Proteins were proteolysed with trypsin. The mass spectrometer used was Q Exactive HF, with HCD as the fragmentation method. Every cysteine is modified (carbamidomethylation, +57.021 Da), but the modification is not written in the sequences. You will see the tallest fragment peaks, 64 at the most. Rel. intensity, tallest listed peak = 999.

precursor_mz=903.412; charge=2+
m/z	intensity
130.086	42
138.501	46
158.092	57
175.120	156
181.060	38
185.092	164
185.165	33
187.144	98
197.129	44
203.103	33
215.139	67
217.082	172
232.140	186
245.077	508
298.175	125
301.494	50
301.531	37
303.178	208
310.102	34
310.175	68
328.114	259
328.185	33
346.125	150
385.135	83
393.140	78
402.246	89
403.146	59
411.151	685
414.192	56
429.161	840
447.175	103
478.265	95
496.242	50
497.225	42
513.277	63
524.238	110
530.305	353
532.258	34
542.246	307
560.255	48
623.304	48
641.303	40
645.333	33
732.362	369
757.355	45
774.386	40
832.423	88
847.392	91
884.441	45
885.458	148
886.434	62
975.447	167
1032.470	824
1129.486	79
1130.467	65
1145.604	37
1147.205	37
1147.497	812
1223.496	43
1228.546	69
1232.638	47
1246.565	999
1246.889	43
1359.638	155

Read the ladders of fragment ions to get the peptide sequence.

Precursor: m/z 903.412; charge: 2+; neutral mass: 1804.809 Da.

y series | from C-terminus | start H2O + H+ (19.018):
y1 175.120: +156.102 = R
y2 232.140: +57.020 = G
y3 303.178: +71.038 = A
y4 402.246: +99.068 = V
y5 530.305: +128.059 = Q
y6 645.333: +115.028 = D
y7 732.362: +87.029 = S
y8 847.392: +115.030 = D
y? 975.447: +128.055 = a gap (could be Q, or A + G, in either order)
y? 1032.470: +57.023 = G
y? 1147.497: +115.027 = D
y? 1246.565: +99.068 = V
y? 1359.638: +113.073 = L/I
Step from the final y ion to the whole peptide (MH+): 446.18 = a stretch of undetermined residues

b-ion ladder, read starting at the N-terminus, from a single proton (1.007):
b2 245.077: +244.070 = a gap (could be D + E, or M(+15.99) + P, in either order)
b3 346.125: +101.048 = T
b4 447.175: +101.050 = T
b5 560.255: +113.080 = L/I

So far the sequence reads [gap 244.070]TTLVDG[gap 128.055]DSDQVAGR, with masses in place of the unread parts. Each L may be isoleucine.

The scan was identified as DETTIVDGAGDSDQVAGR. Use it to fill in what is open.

244.070 = DE (calculated 244.070)
128.055 = AG (calculated 128.059)
Whole peptide: calculated 1804.808 Da, measured 1804.809.

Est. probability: 0.99
Fragment annotation: y1+ 175.120, y2+ 232.140, y3+ 303.178, y4+ 402.246, y5+ 530.305, y6+ 645.333, y7+ 732.362, y8+ 847.392, y10+ 975.447, y11+ 1032.470, y12+ 1147.497, y13+ 1246.565, y14+ 1359.638, b2+ 245.077, b3+ 346.125, b4+ 447.175, b5+ 560.255, y1-NH3+ 158.092, y5-NH3+ 513.277, y12-H2O+ 1129.486, y12-NH3+ 1130.467, y13-H2O+ 1228.546, b3-H2O+ 328.114, b4-H2O+ 429.161, b5-H2O+ 542.246, a2+ 217.082, a5+ 532.258, internal TT-H2O 185.092, internal TI-CO 187.144, internal TI-H2O 197.129, internal TT 203.103, internal TI 215.139, internal IVD 328.185